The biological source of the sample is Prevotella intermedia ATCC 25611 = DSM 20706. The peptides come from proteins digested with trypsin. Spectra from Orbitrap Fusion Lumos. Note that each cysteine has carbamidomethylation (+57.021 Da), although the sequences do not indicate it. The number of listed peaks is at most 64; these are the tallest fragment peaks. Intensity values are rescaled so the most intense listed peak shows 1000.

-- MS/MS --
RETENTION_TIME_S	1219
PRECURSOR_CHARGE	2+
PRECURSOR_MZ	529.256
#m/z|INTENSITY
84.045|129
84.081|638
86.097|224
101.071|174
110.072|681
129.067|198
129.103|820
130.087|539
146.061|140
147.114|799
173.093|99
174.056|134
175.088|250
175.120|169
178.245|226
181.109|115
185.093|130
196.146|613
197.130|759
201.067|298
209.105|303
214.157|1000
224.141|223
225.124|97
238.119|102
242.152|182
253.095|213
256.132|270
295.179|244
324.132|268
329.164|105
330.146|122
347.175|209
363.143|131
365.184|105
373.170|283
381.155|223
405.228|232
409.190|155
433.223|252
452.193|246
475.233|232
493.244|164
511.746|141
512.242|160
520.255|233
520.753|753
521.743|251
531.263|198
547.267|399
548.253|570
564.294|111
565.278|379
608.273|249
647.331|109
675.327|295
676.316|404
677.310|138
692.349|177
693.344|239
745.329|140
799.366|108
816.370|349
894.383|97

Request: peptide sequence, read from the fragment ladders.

Neutral mass 1056.497 Da (precursor m/z 529.256, 2+).

The y-ion series, read from the C-terminus, with a start of 19.018 (water plus a proton):
y1 147.114: +128.096 = K
y ion 365.184: +218.070 = a gap, perhaps A + M(+15.99), or M + S
y ion 493.244: +128.060 = Q
y ion 608.273: +115.029 = D
y ion 745.329: +137.056 = H
y ion 816.370: +71.041 = A
MH+ - last y ion: 241.13 = a gap, perhaps L/I + Q

b series, read from the N-terminus, beginning at a proton (1.007):
b2 242.152: +241.145 = a gap, perhaps L/I + Q
b ion 565.278: +323.126 = a gap, perhaps H + W
b ion 693.344: +128.066 = Q
Taking water and the last b ion from MH+ leaves 346.15 = an unread stretch

Result: [241.145 Da]AHDQ[218.070 Da]K, incomplete where a mass is shown.

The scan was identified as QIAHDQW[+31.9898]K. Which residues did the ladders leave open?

241.145: QI, 241.143 by calculation
218.070: W[+31.9898], 218.069 by calculation
Total: 1056.499 Da calculated, 1056.497 Da from the precursor.

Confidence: 0.90
Interpreted peaks: y1 +K = 147.114, y2 +W[+31.9898] = 365.184, y3 +Q = 493.244, y4 +D = 608.273, y5 +H = 745.329, y5++ = 373.170, y6 +A = 816.370, b2 +QI = 242.152, b5 +AHD = 565.278, b6 +Q = 693.344, b6++ = 347.175, y1-H2O = 129.103, y1-NH3 = 130.087, y3-H2O = 475.233, b2-H2O = 224.141, b2-NH3 = 225.124, b3-H2O = 295.179, b4-NH3 = 433.223, b5-H2O = 547.267, b5-NH3 = 548.253, b6-H2O = 675.327, b6-NH3 = 676.316, b7-NH3 = 894.383, a1 = 101.071, a2 = 214.157, p-H2O++ = 520.255, p-NH3++ = 520.753, internal AH-CO = 181.109, internal AH = 209.105, internal HD = 253.095, internal AHD = 324.132, internal HDQ = 381.155, internal AHDQ = 452.193, imm. Q-NH3 = 84.045, imm. K-NH3 = 84.081, imm. L/I = 86.097, imm. H = 110.072